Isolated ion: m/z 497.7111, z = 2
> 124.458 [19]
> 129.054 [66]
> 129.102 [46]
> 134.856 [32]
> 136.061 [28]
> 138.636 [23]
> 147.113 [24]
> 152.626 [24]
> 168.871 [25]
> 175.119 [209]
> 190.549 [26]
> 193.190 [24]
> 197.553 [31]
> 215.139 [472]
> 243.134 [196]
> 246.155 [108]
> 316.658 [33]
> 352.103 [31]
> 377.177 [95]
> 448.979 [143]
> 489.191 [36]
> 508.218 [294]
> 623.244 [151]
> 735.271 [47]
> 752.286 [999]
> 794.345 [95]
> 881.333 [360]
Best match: IEEDMSDR, 99%
PTMs: none
Monoisotopic mass: 993.4073 Da
Share of listed intensity explained: 77%
Cleavages seen: 6 of 7
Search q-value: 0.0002
Order not shown by the fragments: S6-D7
Peak annotations: 175.119 y_1, 215.139 a_2, 243.134 b_2, 377.177 y_3, 489.191 precursor-NH3^2+, 508.218 y_4, 623.244 y_5, 752.286 y_6, 881.333 y_7

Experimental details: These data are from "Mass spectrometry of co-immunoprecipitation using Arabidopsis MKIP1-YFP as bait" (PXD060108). The sample was obtained from Arabidopsis thaliana. Cleavage enzyme: trypsin. Tandem mass spectra were obtained on Q Exactive. The peak lists were processed by MaxQuant, which moves fragments of known charge to their 1+ m/z.